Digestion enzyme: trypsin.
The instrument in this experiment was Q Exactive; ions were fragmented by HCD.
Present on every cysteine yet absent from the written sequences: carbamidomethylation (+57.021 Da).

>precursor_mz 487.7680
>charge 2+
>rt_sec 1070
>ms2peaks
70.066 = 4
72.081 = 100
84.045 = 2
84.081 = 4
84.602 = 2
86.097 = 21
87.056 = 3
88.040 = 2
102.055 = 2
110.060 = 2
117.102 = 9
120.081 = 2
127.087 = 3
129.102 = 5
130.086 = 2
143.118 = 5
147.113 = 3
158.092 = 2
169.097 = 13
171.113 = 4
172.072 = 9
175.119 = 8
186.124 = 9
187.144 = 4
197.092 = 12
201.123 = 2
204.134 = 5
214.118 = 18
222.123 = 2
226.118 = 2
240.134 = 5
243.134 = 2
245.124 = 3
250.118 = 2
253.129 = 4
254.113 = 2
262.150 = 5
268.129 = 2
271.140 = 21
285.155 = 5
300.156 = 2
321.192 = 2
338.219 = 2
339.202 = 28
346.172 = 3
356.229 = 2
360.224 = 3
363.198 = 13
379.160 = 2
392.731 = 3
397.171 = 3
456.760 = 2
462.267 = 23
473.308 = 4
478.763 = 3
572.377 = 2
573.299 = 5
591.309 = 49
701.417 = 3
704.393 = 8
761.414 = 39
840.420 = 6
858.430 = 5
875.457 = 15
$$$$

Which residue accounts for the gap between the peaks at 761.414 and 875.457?
That is a gap of 114.043, so it matches asparagine (N) (residue mass 114.043).

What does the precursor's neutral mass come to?
Evaluating 2 × (m/z − 1.00728) gives 973.521 Da.

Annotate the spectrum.
175.119 y1 +R, 262.150 y2 +S, 363.198 y3 +T, 462.267 y4 +V, 591.309 y5 +E, 704.393 y6 +L, 761.414 y7 +G, 875.457 y8 +N, 214.118 b2 +VN, 271.140 b3 +G, 158.092 y1-NH3, 245.124 y2-NH3, 346.172 y3-NH3, 573.299 y5-H2O, 858.430 y8-NH3, 197.092 b2-NH3, 253.129 b3-H2O, 254.113 b3-NH3, 186.124 a2, 478.763 prec-H2O++, 143.118 internal-GL-CO, 171.113 internal-GL, 172.072 internal-NG, 201.123 internal-VT, 243.134 internal-LE, 285.155 internal-NGL, 300.156 internal-GLE, 72.081 imm V, 84.045 imm E-H2O, 86.097 imm L/I, 87.056 imm N, 102.055 imm E

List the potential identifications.
VNGLEVTSR
Confidence in the match: 0.99
Also possible: -

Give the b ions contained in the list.
b2 and b3.